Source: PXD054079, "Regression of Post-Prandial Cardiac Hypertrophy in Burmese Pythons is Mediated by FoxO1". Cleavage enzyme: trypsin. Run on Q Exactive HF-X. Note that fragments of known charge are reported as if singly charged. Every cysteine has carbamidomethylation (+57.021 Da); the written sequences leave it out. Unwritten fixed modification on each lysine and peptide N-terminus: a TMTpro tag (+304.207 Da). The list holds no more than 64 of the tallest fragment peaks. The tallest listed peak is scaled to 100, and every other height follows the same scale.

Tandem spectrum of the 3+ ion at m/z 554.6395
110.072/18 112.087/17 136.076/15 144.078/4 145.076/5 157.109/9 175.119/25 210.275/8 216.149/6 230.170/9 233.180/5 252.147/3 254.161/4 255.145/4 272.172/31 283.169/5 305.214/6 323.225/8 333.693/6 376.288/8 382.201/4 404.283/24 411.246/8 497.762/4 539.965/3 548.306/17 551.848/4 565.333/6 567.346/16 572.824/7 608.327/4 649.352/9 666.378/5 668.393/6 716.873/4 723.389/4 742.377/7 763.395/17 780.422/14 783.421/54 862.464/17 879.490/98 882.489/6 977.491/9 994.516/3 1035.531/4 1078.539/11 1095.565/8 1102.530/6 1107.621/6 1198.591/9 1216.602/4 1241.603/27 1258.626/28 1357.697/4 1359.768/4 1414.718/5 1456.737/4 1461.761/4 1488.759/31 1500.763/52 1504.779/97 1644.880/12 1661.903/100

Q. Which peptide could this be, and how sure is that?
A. VYTDVNTHRPR
Confidence: 99%

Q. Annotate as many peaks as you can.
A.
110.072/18 [imm(H)] 112.087/17 [imm(R-NH3)] 136.076/15 [imm(Y)] 144.078/4 [n/a] 145.076/5 [n/a] 157.109/9 [y1-H2O+] 175.119/25 [y1+] 210.275/8 [n/a] 216.149/6 [n/a] 230.170/9 [n/a] 233.180/5 [n/a] 252.147/3 [n/a] 254.161/4 [y2-H2O+] 255.145/4 [y2-NH3+] 272.172/31 [y2+] 283.169/5 [y4++] 305.214/6 [tag ion] 323.225/8 [n/a] 333.693/6 [y5++] 376.288/8 [a1+] 382.201/4 [y6-NH3++] 404.283/24 [b1+] 411.246/8 [y3-NH3+] 497.762/4 [y8++] 539.965/3 [n/a] 548.306/17 [y4-NH3+] 551.848/4 [n/a] 565.333/6 [y4+] 567.346/16 [b2+] 572.824/7 [n/a] 608.327/4 [n/a] 649.352/9 [y5-NH3+] 666.378/5 [y5+] 668.393/6 [b3+] 716.873/4 [n/a] 723.389/4 [n/a] 742.377/7 [n/a] 763.395/17 [y6-NH3+] 780.422/14 [y6+] 783.421/54 [b4+] 862.464/17 [y7-NH3+] 879.490/98 [y7+] 882.489/6 [b5+] 977.491/9 [y8-NH3+] 994.516/3 [y8+] 1035.531/4 [n/a] 1078.539/11 [y9-NH3+] 1095.565/8 [y9+] 1102.530/6 [n/a] 1107.621/6 [n/a] 1198.591/9 [n/a] 1216.602/4 [n/a] 1241.603/27 [y10-NH3+] 1258.626/28 [y10+] 1357.697/4 [n/a] 1359.768/4 [n/a] 1414.718/5 [n/a] 1456.737/4 [n/a] 1461.761/4 [n/a] 1488.759/31 [n/a] 1500.763/52 [n/a] 1504.779/97 [n/a] 1644.880/12 [n/a] 1661.903/100 [prec+]

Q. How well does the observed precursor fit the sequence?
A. Since the calculated m/z is 554.6396, the error works out to -0.2 ppm.

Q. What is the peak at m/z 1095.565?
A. That's y9+ at m/z 1095.565, in other words the last 9 residues (TDVNTHRPR), charge 1+.